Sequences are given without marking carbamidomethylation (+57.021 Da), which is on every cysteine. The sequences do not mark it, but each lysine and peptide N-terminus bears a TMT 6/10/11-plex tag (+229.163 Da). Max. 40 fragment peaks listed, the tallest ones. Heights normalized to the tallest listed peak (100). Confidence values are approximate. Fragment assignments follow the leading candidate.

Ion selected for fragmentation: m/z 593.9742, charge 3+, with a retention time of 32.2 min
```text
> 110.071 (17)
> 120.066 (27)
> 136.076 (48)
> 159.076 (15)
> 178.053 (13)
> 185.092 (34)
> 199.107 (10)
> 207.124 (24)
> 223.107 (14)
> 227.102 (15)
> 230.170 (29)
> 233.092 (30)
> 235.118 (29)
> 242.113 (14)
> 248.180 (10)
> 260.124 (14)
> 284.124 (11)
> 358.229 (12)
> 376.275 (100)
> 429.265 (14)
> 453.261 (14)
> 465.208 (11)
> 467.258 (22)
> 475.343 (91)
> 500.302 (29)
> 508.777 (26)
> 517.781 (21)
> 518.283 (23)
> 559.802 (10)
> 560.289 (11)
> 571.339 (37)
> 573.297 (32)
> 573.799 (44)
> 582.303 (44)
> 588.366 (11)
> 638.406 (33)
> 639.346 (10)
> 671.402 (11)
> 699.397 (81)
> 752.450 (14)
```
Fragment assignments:
mz,ion
699.397,b5+
582.303,b9++
573.799,b9-H2O++ isotope
571.339,b4+
573.297,b9-H2O++
230.170,cleaved tag
500.302,b3+
120.066,y1+
508.777,b8-H2O++
518.283,b8++ isotope
467.258,b7++
517.781,b8++
110.071,Imm-H
429.265,b2+
260.124,y3-H2O+
358.229,b1+
284.124,int PEG
671.402,a5+
465.208,int PHTE
Top hit: QAAAQPHTEIPEGTT
Conf.: 0.99
Modified residues: only the fixed ones
Molecular formula: C73[13C]4H123N20[15N]O27
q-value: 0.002
Source protein: Microtubule-associated protein tau (MAPT, P10636)
Location: 88-102
Species: Homo sapiens
Specificity: one end was not made by the enzyme
Order not fixed by the main ion series: P6-H7, I10-T14

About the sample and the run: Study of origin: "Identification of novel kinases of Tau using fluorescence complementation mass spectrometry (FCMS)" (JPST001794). The sample material stems from Homo sapiens. Recorded for this sample: treatment: in vitro phosphorylation by ZAP70. Enzyme used for proteolysis: trypsin.